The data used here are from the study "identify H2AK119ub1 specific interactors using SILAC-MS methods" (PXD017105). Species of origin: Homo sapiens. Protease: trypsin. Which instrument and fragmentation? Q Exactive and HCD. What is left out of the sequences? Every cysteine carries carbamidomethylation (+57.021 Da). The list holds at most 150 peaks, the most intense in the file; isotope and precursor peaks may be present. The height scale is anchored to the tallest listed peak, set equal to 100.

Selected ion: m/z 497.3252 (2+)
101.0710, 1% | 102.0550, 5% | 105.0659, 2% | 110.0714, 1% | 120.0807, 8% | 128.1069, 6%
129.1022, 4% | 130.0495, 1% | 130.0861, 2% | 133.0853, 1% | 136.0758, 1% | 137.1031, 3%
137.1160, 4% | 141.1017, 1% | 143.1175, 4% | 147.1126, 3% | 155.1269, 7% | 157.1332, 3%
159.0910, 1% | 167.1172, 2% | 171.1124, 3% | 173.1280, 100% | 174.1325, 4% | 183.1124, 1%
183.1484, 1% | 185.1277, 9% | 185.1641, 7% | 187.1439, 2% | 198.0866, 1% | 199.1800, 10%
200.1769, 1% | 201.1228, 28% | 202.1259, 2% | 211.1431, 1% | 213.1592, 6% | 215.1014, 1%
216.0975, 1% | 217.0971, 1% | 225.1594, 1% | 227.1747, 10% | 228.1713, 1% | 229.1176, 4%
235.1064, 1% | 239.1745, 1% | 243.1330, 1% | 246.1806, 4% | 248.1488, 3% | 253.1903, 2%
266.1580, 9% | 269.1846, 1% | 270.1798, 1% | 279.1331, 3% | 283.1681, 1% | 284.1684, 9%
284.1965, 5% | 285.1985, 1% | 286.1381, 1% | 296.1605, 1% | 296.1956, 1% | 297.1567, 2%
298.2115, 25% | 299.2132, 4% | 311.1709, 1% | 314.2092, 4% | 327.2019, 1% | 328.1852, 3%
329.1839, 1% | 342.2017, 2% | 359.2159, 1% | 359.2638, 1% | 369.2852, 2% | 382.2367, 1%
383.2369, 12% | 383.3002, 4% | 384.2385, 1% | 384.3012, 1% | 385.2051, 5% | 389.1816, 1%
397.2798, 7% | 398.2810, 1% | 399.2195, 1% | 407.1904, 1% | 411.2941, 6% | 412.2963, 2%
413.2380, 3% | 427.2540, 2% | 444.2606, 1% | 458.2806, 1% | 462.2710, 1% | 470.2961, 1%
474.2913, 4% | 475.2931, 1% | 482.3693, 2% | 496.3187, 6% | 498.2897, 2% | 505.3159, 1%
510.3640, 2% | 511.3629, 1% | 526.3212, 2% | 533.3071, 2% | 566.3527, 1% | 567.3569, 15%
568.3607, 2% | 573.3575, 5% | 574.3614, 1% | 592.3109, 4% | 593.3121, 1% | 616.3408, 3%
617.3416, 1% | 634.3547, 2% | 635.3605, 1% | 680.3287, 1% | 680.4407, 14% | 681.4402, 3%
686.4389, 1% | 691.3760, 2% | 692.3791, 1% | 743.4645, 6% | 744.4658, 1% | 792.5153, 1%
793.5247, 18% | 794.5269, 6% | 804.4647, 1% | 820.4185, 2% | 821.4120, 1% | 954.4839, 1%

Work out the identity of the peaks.
| m/z | ion |
|---|---|
| 155.13 | y1 +K[Label:13C(6)15N(2)] |
| 284.17 | y2 +E |
| 383.24 | y3 +V |
| 567.36 | y5 +AL |
| 680.44 | y6 +L |
| 793.52 | y7 +L |
| 201.12 | b2 +SI |
| 314.21 | b3 +L |
| 137.12 | y1-H2O |
| 266.16 | y2-H2O |
| 183.11 | b2-H2O |
| 296.20 | b3-H2O |
| 173.13 | a2 |
| 157.13 | internal LA-CO |
| 185.13 | internal LA |
| 185.16 | internal LV-CO |
| 199.18 | internal IL-CO |
| 213.16 | internal LV |
| 227.17 | internal IL |
| 229.12 | internal VE |
| 284.20 | internal ALV |
| 298.21 | internal LLA |
| 342.20 | internal LVE |
| 397.28 | internal LALV |
| 411.29 | internal ILLA |
| 413.24 | internal ALVE |
| 102.06 | immonium E |
| 174.13 | a2 isotope |
| 202.13 | b2 isotope |
| 285.20 | internal ALV isotope |
| 299.21 | internal LLA isotope |
| 384.24 | y3 isotope |
| 398.28 | internal LALV isotope |
| 412.30 | internal ILLA isotope |
| 568.36 | y5 isotope |
| 681.44 | y6 isotope |
| 794.53 | y7 isotope |

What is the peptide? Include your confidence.
SILLALVEK[Label:13C(6)15N(2)]
Match confidence: 0.99
Other possibilities: none close

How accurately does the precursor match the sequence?
Since the calculated m/z is 497.3253, the error works out to -0.3 ppm.